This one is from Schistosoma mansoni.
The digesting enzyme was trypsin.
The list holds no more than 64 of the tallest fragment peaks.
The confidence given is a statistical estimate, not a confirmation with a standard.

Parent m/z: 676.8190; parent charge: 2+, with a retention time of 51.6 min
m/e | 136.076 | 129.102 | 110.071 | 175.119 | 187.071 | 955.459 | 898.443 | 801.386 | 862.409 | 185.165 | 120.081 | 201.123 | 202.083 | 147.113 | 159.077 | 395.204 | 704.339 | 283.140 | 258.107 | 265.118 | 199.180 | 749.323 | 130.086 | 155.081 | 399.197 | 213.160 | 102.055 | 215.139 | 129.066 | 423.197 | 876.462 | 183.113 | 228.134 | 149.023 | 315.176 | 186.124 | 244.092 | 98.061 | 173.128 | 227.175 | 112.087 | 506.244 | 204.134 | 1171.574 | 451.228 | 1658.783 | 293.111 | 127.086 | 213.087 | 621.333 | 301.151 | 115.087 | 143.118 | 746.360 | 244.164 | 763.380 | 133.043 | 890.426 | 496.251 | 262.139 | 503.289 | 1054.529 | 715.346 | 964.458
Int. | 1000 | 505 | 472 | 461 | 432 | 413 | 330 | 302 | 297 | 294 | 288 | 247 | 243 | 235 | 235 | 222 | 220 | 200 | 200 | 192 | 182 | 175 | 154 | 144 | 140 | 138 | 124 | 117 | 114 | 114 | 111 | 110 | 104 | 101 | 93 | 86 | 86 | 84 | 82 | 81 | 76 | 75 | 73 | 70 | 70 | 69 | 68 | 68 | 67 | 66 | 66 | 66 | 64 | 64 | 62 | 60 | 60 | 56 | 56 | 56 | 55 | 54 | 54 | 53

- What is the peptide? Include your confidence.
  YESNLNELQDK
Chance of being right: 99%

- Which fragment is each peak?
  136.076 immonium Y, 129.102 y1-H2O, 147.113 y1, 265.118 a2, 130.086 y1-NH3, 102.055 immonium E, 1171.574 y10-H2O, 293.111 b2, 746.360 y6, 262.139 y2, 503.289 y4

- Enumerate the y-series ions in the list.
  y1, y2, y4 and y6.

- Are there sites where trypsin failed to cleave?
  No.

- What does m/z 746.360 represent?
  The annotation at m/z 746.360 is y6, which stands for the last 6 residues (NELQDK), charge 1+.